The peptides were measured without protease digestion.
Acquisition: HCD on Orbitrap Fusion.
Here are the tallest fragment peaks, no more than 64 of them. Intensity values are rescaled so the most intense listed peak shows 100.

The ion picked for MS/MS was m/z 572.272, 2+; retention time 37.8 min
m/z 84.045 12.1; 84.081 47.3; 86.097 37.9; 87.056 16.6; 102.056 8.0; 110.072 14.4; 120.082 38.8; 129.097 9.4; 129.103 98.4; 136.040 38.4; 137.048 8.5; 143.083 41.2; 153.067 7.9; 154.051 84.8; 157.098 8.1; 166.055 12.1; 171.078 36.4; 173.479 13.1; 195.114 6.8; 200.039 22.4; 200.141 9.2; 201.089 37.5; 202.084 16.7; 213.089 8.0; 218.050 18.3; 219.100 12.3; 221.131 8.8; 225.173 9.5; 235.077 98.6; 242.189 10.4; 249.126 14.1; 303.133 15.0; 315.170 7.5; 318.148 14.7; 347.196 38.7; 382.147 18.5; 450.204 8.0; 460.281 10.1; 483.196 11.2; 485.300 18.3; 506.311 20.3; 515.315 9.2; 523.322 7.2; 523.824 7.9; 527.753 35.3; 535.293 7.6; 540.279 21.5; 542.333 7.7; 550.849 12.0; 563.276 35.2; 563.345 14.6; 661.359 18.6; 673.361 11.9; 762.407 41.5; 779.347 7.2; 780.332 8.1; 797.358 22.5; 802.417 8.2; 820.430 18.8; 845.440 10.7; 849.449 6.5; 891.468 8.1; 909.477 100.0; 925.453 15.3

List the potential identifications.
SM[Oxidation]FTSNLKEA
Probability correct: 0.99

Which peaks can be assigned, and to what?
  84.045 immonium E-H2O
  84.081 immonium K-NH3
  86.097 immonium L/I
  87.056 immonium N
  102.056 immonium E
  120.082 immonium F
  171.078 b2-CH4SO+
  201.089 y2-H2O+
  202.084 int. SN
  219.100 y2+
  221.131 int. FT-CO
  235.077 b2+
  242.189 int. LK
  249.126 int. FT
  303.133 int. TSN
  315.170 int. SNL
  318.148 b3-CH4SO+
  347.196 y3+
  382.147 b3+
  450.204 int. FTSN
  460.281 y4+
  483.196 b4+
  527.753 b9++
  540.279 prec-CH4SO++
  563.276 prec-H2O++
  661.359 y6+
  762.407 y7+
  779.347 b7-H2O+
  780.332 b7-NH3+
  797.358 b7+
  891.468 y8-H2O+
  909.477 y8+
  925.453 b8+

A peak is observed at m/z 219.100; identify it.
Identity of m/z 219.100: y2+ - the last 2 residues (EA), charge 1+.

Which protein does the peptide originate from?
Kelch repeat and BTB domain-containing protein 4 (KBTBD4, Q9NVX7), residues 88 to 97.